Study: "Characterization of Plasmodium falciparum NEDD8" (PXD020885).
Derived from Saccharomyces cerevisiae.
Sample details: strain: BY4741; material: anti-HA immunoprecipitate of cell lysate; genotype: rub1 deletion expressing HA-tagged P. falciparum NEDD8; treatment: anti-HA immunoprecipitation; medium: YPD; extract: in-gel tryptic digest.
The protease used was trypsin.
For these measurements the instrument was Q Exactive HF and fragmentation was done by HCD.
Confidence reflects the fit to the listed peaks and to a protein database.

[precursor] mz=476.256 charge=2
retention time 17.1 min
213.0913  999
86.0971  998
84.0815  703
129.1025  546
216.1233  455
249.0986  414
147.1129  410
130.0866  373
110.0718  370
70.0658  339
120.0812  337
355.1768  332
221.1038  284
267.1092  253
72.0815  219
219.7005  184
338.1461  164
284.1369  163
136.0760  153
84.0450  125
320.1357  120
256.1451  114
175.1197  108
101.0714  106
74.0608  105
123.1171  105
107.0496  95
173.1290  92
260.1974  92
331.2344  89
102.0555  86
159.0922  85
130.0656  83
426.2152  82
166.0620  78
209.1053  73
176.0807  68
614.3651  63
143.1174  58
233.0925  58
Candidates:
1) EHAPWALK (99%)
Modifications: none
Intensity explained: 60%
Backbone bonds with an ion: 5 of 7
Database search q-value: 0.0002
From protein: 3-isopropylmalate dehydratase (LEU1, P07264)
Species: Saccharomyces cerevisiae
Measured neutral mass: 950.497 Da
Order taken from the database: E1-H2, P4-W5
Matched peaks:
147.1129 → y1+
260.1974 → y2+
331.2344 → y3+
614.3651 → y5+
267.1092 → b2+
338.1461 → b3+
129.1025 → y1-H2O+
130.0866 → y1-NH3+
249.0986 → b2-H2O+
320.1357 → b3-H2O+
102.0555 → a1+
209.1053 → internal-HA
355.1768 → internal-APW
426.2152 → internal-APWA
70.0658 → immonium P
84.0450 → immonium E-H2O
84.0815 → immonium K-NH3
86.0971 → immonium L/I
110.0718 → immonium H
159.0922 → immonium W